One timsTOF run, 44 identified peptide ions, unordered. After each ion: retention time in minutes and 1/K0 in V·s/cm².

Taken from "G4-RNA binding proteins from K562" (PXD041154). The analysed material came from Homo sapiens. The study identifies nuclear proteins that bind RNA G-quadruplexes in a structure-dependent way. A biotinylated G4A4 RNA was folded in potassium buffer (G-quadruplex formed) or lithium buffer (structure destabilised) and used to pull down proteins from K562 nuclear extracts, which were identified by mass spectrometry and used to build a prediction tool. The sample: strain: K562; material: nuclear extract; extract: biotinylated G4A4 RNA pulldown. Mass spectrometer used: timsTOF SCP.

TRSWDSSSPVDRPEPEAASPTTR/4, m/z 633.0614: 16.2 min, 1/K0 0.895
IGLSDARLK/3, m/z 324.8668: 17.4 min, 1/K0 0.675
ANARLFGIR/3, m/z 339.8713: 19.6 min, 1/K0 0.690
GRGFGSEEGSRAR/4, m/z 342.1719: 7.2 min, 1/K0 0.683
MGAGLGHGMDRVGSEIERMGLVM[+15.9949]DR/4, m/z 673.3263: 29.3 min, 1/K0 0.897
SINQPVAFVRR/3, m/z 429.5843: 18.2 min, 1/K0 0.727
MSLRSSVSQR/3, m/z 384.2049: 12.4 min, 1/K0 0.707
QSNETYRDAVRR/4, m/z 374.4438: 9.2 min, 1/K0 0.690
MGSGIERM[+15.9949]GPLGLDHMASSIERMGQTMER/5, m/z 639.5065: 35.3 min, 1/K0 0.915
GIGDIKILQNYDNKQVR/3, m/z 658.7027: 24.8 min, 1/K0 0.898
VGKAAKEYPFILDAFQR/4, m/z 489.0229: 31.4 min, 1/K0 0.770
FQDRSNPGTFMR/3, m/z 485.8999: 17.2 min, 1/K0 0.763
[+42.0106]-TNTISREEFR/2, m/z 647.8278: 18.4 min, 1/K0 0.952
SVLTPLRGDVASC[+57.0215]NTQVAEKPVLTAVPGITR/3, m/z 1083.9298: 28.7 min, 1/K0 1.101
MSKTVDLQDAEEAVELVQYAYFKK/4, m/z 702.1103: 42.5 min, 1/K0 0.965
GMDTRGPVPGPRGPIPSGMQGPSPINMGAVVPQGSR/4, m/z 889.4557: 28.4 min, 1/K0 0.896
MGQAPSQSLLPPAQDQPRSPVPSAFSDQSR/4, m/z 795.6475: 27.0 min, 1/K0 0.960
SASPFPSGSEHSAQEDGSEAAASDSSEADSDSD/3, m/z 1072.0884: 18.5 min, 1/K0 1.005
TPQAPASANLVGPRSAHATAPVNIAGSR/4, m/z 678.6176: 19.1 min, 1/K0 0.905
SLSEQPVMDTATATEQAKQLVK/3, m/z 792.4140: 26.4 min, 1/K0 0.998
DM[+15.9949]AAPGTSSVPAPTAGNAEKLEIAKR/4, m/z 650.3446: 19.3 min, 1/K0 0.931
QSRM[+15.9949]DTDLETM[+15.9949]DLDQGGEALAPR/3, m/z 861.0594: 22.2 min, 1/K0 0.917
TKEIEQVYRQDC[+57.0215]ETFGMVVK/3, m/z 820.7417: 26.1 min, 1/K0 0.945
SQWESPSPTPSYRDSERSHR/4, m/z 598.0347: 13.7 min, 1/K0 0.754
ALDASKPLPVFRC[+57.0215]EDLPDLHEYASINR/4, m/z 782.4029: 31.1 min, 1/K0 1.000
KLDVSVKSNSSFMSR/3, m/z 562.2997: 17.8 min, 1/K0 0.821
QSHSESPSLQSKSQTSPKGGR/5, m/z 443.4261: 6.5 min, 1/K0 0.766
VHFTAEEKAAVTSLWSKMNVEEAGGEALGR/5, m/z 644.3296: 35.4 min, 1/K0 0.927
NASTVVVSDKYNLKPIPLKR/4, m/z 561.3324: 20.0 min, 1/K0 0.871
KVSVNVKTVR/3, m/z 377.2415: 9.5 min, 1/K0 0.700
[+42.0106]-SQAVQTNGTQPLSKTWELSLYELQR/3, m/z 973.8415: 41.5 min, 1/K0 1.134
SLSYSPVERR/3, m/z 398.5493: 14.4 min, 1/K0 0.721
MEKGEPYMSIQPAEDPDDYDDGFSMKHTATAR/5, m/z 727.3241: 25.0 min, 1/K0 0.951
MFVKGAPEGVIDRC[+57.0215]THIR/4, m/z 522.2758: 19.2 min, 1/K0 0.806
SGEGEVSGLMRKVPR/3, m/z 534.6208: 20.4 min, 1/K0 0.815
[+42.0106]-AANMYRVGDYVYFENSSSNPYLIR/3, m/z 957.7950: 41.1 min, 1/K0 1.115
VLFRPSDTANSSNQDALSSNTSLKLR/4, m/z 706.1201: 23.3 min, 1/K0 0.967
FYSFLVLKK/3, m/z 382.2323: 29.9 min, 1/K0 0.699
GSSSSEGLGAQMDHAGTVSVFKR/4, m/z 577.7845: 21.3 min, 1/K0 0.862
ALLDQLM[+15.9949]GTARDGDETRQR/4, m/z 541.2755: 21.7 min, 1/K0 0.825
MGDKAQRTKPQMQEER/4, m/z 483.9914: 6.9 min, 1/K0 0.783
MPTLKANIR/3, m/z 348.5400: 16.8 min, 1/K0 0.685
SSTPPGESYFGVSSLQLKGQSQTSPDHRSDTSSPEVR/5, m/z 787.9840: 23.5 min, 1/K0 0.969
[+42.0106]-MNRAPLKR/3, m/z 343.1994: 12.3 min, 1/K0 0.675